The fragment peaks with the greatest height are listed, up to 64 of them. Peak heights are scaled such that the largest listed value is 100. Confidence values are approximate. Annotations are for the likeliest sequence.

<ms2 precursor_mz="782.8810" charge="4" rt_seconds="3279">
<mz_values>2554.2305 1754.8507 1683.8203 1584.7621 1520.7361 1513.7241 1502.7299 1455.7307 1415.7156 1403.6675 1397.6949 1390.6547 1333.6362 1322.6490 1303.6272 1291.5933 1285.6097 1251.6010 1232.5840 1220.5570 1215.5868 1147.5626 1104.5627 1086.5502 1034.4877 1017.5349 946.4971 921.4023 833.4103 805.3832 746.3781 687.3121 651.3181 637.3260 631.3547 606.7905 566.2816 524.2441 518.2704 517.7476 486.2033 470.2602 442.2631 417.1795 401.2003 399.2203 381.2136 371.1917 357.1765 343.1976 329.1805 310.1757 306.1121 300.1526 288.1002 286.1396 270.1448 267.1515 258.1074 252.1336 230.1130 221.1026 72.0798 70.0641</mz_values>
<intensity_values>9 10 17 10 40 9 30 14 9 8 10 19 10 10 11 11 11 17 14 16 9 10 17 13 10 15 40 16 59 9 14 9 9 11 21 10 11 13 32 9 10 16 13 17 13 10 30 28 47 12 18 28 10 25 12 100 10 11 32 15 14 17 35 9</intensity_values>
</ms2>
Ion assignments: y2 +YK at 310.1757, y3 +A at 381.2136, y4 +H at 518.2704, y5 +L at 631.3547, y6 +D at 746.3781, y7 +S at 833.4103, y8 +L at 946.4971, y9 +A at 1017.5349, y10 +S at 1104.5627, y11 +M[Oxidation] at 1251.6010, y12 +A at 1322.6490, y14 +PT at 1520.7361, b3 +VAD at 286.1396, b4 +A at 357.1765, b5 +L at 470.2602, y10-H2O at 1086.5502, y14-H2O at 1502.7299, a4 at 329.1805, a5 at 442.2631, int(TQ) at 230.1130, int(PTA-H2O) at 252.1336, int(ADA) at 258.1074, int(PTA) at 270.1448, int(AM[Oxidation]S-H2O) at 288.1002, int(DAL) at 300.1526, int(AM[Oxidation]S) at 306.1121, int(LTQ) at 343.1976, int(ADAL) at 371.1917, int(DALT) at 401.2003, int(PTAM[Oxidation]) at 417.1795, imm P at 70.0641, imm V at 72.0798
Interpretation: VADALTQAVAHM[Carbamidomethyl]DDLPTAM[Oxidation]SALSDLHAYK, 30%; alternatively VADALTQAVAH[Carbamidomethyl]MDDLPTAM[Oxidation]SALSDLHAYK, 15%; alternatively VADALTQAVAHMD[Carbamidomethyl]DLPTAM[Oxidation]SALSDLHAYK, 15%; alternatively VADALTQAVAHMDD[Carbamidomethyl]LPTAM[Oxidation]SALSDLHAYK, 15%; alternatively anything else, 25%
Same sequence; the site is what is uncertain.
Observed mass: 3127.495 Da

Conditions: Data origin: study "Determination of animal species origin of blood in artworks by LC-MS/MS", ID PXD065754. Sample details: extract: tryptic peptide digest. Digestion protease: trypsin. MS used: timsTOF HT.